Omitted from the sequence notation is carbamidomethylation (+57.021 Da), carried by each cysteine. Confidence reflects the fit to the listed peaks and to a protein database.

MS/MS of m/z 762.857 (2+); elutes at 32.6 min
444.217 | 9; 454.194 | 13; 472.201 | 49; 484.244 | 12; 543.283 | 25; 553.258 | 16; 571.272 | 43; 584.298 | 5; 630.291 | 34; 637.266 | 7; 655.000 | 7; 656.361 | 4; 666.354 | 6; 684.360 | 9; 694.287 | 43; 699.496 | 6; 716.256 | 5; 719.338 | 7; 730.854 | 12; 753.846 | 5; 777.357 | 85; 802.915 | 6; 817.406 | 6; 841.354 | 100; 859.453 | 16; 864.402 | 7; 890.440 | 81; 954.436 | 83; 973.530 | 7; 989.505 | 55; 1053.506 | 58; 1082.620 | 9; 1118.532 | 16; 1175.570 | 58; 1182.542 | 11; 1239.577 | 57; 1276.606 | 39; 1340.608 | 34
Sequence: SPTGEVIFGGET[Formyl]M[Oxidation]R
Confidence: highly likely
Modified residues: formylation on T12 and oxidation on M13
Elemental formula: C64H101N17O24S
Calculated monoisotopic mass: 1523.6926 Da
Organism: Arabidopsis thaliana
Order taken from the database: G10-R14
Matched peaks: 454.194 b5-H2O | 472.201 b5 | 484.244 internal-PTGEV | 553.258 b6-H2O | 571.272 b6 | 637.266 y5 | 656.361 a7 | 666.354 b7-H2O | 684.360 b7 | 694.287 y6 | 719.338 y13++ | 730.854 prec-CH4SO++ | 753.846 prec-H2O++ | 777.357 y7-CH4SO | 841.354 y7 | 890.440 y8-CH4SO | 954.436 y8 | 989.505 y9-CH4SO | 1053.506 y9 | 1175.570 y11-CH4SO | 1182.542 y10 | 1239.577 y11 | 1340.608 y12

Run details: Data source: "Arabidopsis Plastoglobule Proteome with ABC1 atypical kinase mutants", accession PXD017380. Sample origin: Arabidopsis thaliana. Recorded for this sample: strain: Col-0; time: 2.5 weeks growth; medium: soil, 16 hour photoperiod. Digestion protease: trypsin. The peptides were measured on Q Exactive.